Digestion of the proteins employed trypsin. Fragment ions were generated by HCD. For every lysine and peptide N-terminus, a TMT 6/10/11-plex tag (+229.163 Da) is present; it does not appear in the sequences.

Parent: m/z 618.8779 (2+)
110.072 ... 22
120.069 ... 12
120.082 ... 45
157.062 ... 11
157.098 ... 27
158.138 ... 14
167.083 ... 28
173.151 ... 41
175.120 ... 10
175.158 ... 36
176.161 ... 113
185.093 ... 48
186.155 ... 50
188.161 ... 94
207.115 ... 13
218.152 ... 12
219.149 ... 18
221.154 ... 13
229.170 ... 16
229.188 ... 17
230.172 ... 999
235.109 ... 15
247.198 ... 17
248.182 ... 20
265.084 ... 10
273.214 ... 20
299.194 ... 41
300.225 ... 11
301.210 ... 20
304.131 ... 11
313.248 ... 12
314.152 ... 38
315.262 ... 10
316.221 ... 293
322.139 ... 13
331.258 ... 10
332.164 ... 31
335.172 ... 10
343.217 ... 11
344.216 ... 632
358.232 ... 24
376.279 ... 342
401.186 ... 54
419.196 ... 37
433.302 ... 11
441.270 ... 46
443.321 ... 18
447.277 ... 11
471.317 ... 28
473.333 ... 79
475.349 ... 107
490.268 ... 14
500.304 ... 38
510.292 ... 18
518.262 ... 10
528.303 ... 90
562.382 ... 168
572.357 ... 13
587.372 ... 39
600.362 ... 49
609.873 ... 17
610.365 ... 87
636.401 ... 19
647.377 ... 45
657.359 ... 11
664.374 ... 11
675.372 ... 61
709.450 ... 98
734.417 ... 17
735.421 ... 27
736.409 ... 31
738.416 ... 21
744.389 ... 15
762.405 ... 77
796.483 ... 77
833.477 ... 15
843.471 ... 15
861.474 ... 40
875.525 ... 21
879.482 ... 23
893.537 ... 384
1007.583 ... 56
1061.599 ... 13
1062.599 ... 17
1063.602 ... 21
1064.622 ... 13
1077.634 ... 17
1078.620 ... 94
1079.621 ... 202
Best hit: NPSFSVK [99%]
Modified residues: only the fixed ones; Calculated monoisotopic mass: 1235.7280 Da; Error: +10.7 ppm; Share of listed intensity explained: 71%; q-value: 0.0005; Observed mass: 1235.741 Da
Peak labels:
120.082,F immonium
157.098,internal-PS-28
167.083,internal-PS-18
185.093,internal-PS
207.115,internal-SF-28
230.172,cleaved tag
235.109,internal-SF
314.152,internal-PSF-18
316.221,a1
332.164,internal-PSF
344.216,b1
376.279,y1
419.196,internal-PSFS
441.270,b2
447.277,y6^2+
475.349,y2
500.304,a3
510.292,b3-18
518.262,internal-PSFSV
528.303,b3
562.382,y3
609.873,parent-18^2+
610.365,parent-17^2+
647.377,a4
657.359,b4-18
675.372,b4
709.450,y4
744.389,b5-18
762.405,b5
796.483,y5
833.477,a6
843.471,b6-18
861.474,b6
875.525,y6-18
893.537,y6